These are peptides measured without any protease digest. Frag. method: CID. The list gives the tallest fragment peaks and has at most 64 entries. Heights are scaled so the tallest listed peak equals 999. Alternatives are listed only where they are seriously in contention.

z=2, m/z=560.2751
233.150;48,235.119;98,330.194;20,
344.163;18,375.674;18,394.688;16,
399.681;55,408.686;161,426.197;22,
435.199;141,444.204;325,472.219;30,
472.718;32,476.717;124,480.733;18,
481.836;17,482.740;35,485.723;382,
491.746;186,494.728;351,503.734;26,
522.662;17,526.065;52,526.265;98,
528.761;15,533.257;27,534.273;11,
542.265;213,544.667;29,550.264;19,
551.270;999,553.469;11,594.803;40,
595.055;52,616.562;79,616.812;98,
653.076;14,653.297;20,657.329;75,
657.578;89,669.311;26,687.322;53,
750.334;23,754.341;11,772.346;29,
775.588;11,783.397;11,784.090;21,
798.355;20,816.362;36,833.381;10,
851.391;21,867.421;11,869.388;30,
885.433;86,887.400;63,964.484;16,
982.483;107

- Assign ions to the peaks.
  233.150 = y2 +TL, 772.346 = y7, 885.433 = y8 +I, 982.483 = y9 +P, 491.746 = y9^2, 235.119 = b2 +HP, 550.264 = b5 +ISD, 687.322 = b6 +H, 344.163 = b6^2, 816.362 = b7 +E, 408.686 = b7^2, 887.400 = b8 +A, 444.204 = b8^2, 494.728 = b9^2 +T, 754.341 = y7-18, 867.421 = y8-18, 482.740 = y9-18^2, 330.194 = b3-18, 669.311 = b6-18, 798.355 = b7-18, 399.681 = b7-18^2, 869.388 = b8-18, 435.199 = b8-18^2, 485.723 = b9-18^2, 551.270 = precursor-18^2

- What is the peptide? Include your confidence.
  HPISDHEATL, 0.85; HPLSDHEATL, 0.15
The I/L forms fit the peaks equally well.

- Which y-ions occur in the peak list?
  y2, y7, y8 and y9.

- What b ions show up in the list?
  b2, b5, b6, b7, b8 and b9.